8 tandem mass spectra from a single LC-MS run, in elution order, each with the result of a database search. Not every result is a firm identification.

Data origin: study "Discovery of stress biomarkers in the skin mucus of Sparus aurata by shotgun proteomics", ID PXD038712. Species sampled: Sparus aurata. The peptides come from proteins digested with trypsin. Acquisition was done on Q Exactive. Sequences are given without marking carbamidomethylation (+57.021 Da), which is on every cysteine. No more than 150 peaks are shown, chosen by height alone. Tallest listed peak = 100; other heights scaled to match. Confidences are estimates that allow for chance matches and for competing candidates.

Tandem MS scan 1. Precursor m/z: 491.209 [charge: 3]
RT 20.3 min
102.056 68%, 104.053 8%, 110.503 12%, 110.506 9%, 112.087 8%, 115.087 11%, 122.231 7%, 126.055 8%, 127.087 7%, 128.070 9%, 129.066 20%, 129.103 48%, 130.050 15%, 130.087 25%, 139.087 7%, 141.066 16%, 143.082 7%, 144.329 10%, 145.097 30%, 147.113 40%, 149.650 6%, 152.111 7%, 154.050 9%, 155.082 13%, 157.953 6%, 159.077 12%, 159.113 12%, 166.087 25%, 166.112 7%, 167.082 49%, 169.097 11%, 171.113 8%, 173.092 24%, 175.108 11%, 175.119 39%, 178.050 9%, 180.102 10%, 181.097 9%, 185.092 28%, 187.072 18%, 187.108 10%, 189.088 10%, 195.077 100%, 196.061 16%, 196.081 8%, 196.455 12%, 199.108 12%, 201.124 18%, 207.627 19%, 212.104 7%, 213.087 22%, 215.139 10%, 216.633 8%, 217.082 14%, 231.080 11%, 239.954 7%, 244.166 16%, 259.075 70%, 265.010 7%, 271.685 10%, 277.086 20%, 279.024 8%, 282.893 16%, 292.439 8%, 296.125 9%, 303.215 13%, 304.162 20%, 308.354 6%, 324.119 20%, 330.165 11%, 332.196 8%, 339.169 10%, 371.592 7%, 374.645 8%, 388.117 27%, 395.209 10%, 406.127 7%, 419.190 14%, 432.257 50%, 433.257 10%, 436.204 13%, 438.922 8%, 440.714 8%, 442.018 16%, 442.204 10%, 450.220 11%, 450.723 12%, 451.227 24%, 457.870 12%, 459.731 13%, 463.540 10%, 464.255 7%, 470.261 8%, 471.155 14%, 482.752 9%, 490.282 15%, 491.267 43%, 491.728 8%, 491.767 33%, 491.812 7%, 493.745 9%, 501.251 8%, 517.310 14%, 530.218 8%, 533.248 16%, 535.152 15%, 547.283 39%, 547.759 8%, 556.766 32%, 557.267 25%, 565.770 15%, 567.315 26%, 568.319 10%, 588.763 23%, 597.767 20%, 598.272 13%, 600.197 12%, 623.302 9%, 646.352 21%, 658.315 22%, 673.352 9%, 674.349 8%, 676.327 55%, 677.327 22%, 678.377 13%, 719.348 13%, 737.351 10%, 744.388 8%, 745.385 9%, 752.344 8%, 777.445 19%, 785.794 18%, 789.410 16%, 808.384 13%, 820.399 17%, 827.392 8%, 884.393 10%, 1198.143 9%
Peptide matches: no peptide assigned
Observed mass: 1470.605 Da

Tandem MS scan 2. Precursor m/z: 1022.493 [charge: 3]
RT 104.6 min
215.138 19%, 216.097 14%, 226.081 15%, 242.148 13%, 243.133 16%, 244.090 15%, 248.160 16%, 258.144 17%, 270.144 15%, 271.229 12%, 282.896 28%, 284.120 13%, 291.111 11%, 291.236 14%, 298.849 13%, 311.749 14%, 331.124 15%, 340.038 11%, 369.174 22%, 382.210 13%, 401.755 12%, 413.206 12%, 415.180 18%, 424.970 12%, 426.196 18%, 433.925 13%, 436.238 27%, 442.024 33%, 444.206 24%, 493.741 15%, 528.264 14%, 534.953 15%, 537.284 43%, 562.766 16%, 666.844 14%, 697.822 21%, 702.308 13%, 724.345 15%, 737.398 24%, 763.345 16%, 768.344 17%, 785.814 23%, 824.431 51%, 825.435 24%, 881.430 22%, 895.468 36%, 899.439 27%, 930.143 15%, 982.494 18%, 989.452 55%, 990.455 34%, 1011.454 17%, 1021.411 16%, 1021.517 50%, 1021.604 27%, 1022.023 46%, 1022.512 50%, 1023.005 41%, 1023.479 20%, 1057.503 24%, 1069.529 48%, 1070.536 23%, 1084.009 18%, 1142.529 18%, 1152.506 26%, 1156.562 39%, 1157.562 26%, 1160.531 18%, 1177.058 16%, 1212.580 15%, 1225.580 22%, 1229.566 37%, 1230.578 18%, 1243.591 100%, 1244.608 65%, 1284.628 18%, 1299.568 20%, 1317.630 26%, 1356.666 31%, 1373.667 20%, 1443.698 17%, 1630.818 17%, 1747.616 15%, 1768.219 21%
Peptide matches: none found
Observed mass: 3064.457 Da

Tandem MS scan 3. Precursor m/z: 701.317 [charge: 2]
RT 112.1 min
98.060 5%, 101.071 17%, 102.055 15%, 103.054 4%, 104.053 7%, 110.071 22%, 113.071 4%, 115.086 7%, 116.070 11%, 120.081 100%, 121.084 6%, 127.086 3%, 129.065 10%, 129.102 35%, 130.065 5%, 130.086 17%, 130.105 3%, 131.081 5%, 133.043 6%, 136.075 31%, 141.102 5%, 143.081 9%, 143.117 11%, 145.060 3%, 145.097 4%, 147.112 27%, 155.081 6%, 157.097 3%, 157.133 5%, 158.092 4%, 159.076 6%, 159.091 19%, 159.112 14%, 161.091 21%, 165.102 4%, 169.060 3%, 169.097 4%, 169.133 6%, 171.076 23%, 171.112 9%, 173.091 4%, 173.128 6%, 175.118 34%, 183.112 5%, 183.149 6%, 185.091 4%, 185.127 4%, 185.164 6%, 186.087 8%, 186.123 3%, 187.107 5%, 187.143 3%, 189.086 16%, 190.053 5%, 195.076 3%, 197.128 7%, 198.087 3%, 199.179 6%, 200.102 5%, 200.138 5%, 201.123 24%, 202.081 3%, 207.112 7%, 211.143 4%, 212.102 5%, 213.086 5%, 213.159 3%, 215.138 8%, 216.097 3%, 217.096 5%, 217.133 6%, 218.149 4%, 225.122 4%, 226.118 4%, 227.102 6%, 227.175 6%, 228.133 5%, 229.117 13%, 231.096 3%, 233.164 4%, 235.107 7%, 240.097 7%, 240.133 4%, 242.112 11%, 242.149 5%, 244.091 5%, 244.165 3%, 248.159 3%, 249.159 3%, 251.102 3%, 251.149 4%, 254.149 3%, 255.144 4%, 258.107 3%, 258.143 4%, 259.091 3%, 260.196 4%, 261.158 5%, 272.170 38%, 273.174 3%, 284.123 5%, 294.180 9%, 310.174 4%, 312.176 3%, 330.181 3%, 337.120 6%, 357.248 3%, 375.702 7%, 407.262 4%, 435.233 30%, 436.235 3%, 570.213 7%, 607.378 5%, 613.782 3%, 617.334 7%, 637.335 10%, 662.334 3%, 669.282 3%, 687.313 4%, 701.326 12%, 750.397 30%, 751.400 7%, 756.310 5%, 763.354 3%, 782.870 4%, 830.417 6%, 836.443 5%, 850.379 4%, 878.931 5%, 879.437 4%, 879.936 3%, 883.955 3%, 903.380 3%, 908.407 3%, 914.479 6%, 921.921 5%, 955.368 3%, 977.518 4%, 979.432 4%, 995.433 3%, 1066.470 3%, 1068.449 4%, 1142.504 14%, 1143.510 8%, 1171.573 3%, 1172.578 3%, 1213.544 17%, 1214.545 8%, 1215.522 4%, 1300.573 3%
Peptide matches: unknown
Observed mass: 1400.619 Da

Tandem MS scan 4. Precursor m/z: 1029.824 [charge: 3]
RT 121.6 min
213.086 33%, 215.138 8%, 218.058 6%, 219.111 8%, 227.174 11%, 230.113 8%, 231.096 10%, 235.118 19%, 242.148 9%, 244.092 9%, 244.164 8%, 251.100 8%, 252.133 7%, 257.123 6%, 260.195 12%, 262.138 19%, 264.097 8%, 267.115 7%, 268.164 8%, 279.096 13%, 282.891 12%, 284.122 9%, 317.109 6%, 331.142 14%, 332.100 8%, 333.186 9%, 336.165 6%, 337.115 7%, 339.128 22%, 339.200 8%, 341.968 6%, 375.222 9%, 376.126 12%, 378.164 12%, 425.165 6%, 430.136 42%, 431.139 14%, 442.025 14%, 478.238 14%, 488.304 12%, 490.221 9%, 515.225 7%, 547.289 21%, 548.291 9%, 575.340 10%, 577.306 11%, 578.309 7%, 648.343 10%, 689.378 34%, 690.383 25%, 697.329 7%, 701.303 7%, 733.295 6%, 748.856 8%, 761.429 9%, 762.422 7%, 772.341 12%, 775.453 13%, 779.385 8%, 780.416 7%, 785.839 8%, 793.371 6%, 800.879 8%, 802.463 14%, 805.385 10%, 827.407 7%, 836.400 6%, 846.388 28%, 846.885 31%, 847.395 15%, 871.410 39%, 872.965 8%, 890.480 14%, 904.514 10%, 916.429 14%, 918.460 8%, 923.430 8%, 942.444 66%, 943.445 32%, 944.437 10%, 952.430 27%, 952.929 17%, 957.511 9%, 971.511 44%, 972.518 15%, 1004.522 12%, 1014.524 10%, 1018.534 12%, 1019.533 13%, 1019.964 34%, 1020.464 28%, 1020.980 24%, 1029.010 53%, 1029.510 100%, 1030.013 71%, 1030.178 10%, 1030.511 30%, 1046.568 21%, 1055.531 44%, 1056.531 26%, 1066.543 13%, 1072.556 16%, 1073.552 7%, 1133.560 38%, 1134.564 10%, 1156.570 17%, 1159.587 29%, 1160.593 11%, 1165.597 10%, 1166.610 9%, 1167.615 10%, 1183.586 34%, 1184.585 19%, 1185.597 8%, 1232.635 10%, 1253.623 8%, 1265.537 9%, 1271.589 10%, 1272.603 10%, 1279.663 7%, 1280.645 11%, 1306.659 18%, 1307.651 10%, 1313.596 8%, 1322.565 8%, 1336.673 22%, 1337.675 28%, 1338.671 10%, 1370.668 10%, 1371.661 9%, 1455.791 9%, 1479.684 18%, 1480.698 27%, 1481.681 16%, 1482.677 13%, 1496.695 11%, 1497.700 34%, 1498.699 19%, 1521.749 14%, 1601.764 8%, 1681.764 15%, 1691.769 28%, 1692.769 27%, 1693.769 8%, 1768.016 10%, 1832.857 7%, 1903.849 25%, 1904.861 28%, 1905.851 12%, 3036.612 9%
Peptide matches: unidentified
Observed mass: 3086.450 Da

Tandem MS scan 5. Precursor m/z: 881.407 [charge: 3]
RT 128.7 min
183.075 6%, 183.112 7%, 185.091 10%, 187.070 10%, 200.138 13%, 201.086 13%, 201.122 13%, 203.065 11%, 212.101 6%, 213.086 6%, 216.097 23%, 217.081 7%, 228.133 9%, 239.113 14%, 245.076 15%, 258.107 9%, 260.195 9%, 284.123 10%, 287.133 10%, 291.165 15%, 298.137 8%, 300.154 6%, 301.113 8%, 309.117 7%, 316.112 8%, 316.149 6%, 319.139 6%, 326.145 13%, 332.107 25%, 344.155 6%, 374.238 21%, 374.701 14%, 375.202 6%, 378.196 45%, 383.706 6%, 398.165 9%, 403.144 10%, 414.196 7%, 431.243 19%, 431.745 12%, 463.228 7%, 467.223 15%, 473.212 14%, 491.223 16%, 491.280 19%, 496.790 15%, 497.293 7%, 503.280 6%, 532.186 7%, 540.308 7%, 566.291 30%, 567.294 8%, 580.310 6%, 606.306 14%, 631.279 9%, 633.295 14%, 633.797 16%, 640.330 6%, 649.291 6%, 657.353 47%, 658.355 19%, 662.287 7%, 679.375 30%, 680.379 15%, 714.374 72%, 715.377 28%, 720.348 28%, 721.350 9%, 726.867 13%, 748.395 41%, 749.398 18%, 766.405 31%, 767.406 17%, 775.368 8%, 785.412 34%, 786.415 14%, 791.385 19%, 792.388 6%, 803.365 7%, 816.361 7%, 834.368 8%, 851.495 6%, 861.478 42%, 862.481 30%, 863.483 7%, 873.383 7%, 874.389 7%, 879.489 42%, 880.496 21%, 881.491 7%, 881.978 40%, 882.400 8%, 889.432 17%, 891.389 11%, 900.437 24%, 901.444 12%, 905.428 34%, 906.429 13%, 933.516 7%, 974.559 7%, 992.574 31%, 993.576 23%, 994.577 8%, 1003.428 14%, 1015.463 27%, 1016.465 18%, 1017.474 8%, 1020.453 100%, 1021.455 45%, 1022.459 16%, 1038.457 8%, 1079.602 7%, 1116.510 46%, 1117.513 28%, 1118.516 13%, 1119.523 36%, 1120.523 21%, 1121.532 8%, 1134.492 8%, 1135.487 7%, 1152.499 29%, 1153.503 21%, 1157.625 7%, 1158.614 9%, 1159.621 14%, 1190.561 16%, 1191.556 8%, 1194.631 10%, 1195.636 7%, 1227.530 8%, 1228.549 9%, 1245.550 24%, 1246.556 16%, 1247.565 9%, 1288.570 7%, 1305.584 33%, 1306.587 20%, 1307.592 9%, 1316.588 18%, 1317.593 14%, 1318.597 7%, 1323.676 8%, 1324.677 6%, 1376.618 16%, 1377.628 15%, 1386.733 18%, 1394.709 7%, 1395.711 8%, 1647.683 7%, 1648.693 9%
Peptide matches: not identified
Observed mass: 2641.199 Da

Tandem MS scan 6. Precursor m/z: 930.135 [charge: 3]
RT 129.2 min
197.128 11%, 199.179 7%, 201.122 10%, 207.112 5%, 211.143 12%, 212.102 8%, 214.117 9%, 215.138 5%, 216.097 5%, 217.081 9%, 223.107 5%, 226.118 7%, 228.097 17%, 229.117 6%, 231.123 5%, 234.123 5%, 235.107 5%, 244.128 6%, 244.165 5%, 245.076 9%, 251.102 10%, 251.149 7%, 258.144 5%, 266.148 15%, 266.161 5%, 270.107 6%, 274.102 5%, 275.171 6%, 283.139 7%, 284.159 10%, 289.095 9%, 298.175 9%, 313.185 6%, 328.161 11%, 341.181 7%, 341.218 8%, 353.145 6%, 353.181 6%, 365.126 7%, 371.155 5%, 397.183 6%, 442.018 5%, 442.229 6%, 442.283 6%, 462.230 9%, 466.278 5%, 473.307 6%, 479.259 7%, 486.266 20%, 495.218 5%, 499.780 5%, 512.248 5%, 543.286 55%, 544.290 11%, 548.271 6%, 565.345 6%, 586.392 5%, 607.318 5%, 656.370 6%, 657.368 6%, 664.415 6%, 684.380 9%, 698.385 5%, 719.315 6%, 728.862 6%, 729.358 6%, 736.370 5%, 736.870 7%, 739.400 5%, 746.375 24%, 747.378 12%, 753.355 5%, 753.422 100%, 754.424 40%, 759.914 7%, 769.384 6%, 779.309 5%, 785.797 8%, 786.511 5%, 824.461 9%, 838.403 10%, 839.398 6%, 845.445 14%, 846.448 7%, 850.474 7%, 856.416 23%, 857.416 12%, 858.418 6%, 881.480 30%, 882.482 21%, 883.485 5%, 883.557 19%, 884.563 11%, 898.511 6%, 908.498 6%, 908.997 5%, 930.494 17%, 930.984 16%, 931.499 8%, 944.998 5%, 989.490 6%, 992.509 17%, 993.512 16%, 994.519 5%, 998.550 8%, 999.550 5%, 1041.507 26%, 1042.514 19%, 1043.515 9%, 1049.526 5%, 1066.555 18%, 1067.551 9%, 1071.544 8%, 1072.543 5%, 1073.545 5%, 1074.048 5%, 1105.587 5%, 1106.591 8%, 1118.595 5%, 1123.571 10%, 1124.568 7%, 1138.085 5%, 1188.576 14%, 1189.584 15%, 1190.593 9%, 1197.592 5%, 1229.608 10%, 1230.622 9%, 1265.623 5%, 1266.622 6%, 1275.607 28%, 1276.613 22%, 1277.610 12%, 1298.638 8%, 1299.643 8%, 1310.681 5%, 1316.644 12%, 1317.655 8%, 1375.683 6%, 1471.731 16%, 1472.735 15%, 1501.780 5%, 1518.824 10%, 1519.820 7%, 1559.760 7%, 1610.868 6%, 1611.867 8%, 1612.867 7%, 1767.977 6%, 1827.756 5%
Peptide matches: none found
Observed mass: 2787.383 Da
Several fragments fit a peptide of similar m/z: SEGDGFCLFVGNLNSNK (2+), giving b2 217.081, b3 274.102, y4 462.230, y7 746.375, y8 845.445, y9 992.509, y11 1265.623

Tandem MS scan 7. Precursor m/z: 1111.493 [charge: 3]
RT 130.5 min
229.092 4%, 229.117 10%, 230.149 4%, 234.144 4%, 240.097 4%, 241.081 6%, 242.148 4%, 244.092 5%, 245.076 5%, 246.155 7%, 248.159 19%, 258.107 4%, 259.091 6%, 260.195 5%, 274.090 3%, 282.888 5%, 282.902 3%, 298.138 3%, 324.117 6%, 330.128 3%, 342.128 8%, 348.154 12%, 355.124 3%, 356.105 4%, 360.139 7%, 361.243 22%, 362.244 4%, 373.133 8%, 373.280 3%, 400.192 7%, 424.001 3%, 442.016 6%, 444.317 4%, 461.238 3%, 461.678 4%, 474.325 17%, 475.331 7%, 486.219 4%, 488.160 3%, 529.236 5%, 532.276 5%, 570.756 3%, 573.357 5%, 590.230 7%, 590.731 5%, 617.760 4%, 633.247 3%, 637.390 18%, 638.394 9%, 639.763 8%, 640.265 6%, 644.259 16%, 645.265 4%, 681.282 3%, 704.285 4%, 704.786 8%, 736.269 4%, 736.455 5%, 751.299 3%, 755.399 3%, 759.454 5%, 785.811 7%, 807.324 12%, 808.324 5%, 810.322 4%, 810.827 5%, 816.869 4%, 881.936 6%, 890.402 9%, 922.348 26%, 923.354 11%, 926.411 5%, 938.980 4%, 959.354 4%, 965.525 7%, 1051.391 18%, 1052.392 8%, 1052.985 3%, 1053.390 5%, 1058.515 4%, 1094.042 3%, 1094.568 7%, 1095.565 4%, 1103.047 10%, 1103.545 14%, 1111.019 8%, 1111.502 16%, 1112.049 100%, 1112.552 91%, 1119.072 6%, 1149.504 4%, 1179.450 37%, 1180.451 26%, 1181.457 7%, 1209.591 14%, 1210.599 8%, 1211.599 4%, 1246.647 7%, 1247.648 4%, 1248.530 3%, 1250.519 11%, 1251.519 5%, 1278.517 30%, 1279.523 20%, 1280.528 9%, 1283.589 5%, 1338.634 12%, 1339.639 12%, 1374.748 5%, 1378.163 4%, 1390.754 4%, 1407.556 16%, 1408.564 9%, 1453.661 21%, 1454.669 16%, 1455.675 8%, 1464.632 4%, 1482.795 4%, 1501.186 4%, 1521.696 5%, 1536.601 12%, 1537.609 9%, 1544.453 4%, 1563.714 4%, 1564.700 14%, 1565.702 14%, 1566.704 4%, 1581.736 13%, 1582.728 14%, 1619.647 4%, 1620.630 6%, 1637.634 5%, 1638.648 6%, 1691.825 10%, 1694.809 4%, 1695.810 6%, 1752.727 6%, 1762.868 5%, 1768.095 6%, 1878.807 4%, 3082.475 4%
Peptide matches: no reliable match
Observed mass: 3331.457 Da

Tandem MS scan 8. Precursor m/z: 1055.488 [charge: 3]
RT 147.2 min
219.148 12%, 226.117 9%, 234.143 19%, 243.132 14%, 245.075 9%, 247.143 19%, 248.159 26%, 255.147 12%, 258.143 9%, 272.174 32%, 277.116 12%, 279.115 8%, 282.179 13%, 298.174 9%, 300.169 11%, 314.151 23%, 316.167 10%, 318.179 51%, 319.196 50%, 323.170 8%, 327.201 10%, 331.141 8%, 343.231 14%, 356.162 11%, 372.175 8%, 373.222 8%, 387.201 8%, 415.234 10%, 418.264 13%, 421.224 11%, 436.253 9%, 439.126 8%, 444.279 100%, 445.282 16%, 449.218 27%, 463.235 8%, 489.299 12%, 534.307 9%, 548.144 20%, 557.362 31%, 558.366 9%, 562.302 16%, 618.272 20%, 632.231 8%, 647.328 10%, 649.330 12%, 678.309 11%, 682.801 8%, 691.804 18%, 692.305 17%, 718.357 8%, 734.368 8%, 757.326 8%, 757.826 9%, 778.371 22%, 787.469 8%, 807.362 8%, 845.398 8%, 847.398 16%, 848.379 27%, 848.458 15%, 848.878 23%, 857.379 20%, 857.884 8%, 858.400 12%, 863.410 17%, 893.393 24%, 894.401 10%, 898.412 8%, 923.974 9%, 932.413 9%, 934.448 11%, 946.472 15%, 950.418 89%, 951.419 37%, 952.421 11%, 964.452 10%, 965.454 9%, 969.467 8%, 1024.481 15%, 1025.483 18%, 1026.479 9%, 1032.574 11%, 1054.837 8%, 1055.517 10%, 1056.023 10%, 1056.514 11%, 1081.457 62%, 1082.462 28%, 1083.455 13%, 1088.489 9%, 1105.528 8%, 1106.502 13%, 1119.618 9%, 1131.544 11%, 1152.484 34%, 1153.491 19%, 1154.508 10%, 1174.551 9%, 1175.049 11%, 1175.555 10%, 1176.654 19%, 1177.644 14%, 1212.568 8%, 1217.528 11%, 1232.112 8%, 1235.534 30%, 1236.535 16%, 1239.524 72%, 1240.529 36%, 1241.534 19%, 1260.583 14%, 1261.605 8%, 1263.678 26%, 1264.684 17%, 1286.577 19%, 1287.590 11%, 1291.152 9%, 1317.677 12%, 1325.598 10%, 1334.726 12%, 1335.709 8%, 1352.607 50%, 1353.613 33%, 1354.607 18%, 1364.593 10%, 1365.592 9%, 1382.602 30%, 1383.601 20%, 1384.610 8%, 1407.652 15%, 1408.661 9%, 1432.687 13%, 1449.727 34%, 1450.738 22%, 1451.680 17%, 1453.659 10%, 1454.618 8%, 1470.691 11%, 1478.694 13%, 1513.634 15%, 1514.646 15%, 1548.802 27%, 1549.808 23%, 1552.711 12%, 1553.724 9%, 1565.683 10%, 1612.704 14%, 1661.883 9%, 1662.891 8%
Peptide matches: unknown
Observed mass: 3163.442 Da